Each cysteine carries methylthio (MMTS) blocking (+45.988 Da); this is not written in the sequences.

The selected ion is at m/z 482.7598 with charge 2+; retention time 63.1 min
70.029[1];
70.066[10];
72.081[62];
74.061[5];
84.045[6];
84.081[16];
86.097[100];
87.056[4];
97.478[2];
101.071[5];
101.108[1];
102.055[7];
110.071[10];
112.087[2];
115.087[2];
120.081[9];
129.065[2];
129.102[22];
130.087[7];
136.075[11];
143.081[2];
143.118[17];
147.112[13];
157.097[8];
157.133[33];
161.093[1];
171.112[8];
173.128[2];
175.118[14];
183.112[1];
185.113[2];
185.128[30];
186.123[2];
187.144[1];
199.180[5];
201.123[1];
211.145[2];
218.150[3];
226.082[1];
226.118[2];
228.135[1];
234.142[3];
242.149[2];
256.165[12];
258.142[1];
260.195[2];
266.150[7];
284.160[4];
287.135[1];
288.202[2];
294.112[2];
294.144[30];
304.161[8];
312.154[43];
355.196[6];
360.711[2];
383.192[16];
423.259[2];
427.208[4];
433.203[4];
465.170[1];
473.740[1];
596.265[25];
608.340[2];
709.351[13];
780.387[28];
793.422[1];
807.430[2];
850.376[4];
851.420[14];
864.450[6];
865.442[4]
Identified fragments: y1+ = 175.118, y2+ = 304.161, y3+ = 433.203, y4+ = 596.265, y5+ = 709.351, y6+ = 780.387, y7+ = 851.420, b2+ = 185.128, b3+ = 256.165, y2-NH3+ = 287.135, a2+ = 157.133, int(AA-CO) = 115.087, int(AA) = 143.081, E-H2O immonium = 84.045, L/I immonium = 86.097, E immonium = 102.055, R-NH3 immonium = 112.087, Y immonium = 136.075
Top candidate: LAALYEER
Estimated confidence: almost certain
PTMs: none
Formula: C43H69N11O14
Precursor error: +2.6 ppm
Share of listed intensity explained: 45%
Bond coverage: 7 of 7

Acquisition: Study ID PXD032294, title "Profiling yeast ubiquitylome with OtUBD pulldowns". The sample was prepared from Saccharomyces cerevisiae. The sample: material: whole cell lysate, affinity pulldown eluate; medium: YPD; time: mid-exponential phase. Protease: trypsin. The peptides were measured on Q Exactive.